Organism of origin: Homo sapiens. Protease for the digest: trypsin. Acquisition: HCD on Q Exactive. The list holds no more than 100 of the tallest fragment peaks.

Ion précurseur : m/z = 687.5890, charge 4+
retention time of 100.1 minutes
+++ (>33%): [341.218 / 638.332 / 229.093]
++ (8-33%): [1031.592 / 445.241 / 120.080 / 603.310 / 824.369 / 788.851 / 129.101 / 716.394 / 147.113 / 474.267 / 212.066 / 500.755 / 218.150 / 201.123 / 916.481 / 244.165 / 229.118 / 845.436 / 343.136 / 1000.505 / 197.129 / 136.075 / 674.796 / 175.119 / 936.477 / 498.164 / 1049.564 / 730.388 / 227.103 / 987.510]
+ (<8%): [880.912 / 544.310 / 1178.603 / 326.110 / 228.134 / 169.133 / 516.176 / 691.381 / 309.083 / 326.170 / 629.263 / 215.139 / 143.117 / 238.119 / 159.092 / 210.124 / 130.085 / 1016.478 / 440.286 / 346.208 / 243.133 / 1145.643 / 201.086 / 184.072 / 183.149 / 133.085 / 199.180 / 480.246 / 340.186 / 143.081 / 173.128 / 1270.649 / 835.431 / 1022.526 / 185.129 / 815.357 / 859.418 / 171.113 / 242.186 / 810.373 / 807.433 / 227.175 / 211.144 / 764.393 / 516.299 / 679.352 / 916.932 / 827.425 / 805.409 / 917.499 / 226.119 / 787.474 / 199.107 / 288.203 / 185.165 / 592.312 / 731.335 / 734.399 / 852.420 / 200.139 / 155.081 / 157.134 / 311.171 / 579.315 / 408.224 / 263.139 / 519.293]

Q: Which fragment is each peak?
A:
y1 147.113
y2 218.150
y4 346.208
y6 474.267
y7 603.310
y8 716.394
y9 845.436
y10 916.481
y11 987.510
b12 2+ 674.796
b13 2+ 731.335
b14 2+ 788.851
b15 2+ 824.369
b16 2+ 880.912
b19 2+ 1016.478
y1-H2O 129.101
y1-NH3 130.085
y2-H2O 200.139
y2-NH3 201.123
y9-H2O 827.425
b2-NH3 226.119
b15-H2O 2+ 815.357

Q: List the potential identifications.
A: NKSEDSTKDDIDLDALAAEIEGAGAAK
Confidence: highly likely, 90%